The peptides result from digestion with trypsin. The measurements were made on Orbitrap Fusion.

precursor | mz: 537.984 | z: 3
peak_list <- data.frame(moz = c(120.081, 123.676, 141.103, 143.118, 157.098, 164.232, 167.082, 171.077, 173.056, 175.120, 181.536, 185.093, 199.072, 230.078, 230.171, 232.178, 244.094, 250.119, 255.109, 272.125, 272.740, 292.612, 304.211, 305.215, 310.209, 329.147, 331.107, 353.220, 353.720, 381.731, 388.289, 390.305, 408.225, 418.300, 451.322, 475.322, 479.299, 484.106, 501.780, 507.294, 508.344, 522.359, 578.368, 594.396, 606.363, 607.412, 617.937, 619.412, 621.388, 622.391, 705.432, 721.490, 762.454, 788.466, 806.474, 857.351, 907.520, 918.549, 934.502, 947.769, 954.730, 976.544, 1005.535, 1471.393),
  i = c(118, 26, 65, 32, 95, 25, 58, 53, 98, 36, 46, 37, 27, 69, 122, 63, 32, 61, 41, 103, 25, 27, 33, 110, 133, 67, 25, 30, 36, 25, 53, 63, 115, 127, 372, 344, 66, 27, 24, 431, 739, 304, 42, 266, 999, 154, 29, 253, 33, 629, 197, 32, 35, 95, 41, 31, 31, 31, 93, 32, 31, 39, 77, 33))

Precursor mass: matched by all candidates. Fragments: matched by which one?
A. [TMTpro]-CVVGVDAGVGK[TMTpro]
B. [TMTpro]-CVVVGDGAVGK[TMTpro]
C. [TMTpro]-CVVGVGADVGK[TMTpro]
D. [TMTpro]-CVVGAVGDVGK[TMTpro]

[TMTpro]-CVVVGDGAVGK[TMTpro], listed as B. Matches among the b and y ions: 9 for A, 12 for B, 9 for C and 8 for D.

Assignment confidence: 0.99
Fragment ions:
157.098	int(VG)
173.056	int(GD)
230.078	int(GDG)
244.094	int(DGA)
272.125	int(VGD)
304.211	y3 2+
305.215	tag ion
329.147	int(VGDG)
408.225	b1
451.322	y1
479.299	a2
507.294	b2
508.344	y2
578.368	a3
606.363	b3
607.412	y3
705.432	b4
762.454	b5
806.474	precursor 2+
907.520	y7
934.502	b7
1005.535	b8